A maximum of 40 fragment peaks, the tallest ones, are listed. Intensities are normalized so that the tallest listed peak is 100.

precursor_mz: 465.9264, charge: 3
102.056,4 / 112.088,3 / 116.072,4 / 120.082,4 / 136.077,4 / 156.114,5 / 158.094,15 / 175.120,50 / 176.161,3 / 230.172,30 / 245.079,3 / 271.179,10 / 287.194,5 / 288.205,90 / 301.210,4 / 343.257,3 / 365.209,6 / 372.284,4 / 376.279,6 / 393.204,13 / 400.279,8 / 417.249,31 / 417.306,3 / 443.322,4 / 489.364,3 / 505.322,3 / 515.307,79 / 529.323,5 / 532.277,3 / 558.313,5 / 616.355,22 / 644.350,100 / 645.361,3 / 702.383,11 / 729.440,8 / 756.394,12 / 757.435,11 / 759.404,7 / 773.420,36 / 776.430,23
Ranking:
- [TMT6plex]-AQEAFDEK[TMT6plex], 90%
Modifications: a TMT 6/10/11-plex tag on the N-terminus and a TMT 6/10/11-plex tag on K8
Chemical formula: C56[13C]8H100N12[15N]2O20
Theoretical neutral mass: 1394.7447 Da
Matched intensity: 9%
Bonds covered: 4 of 7
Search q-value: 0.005
Protein: Signal recognition particle protein (ffh, B8FRL7)
Taxon: Desulfitobacterium hafniense
Observed mass: 1394.757 Da
Annotation:
Imm-E 102.056
Imm-F 120.082
intact tag 230.172
b1 301.210
y1 376.279
y2 505.322
b3 558.313

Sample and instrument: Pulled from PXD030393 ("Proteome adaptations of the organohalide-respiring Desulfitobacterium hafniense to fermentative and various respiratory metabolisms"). Biological source: Desulfitobacterium hafniense DCB-2. Sample details: strain: DCB-2; material: cells; extract: OFF-Gel peptide fraction; fraction: 01. Digestion was done with trypsin. Instrument and fragmentation method: Orbitrap Fusion Lumos, HCD.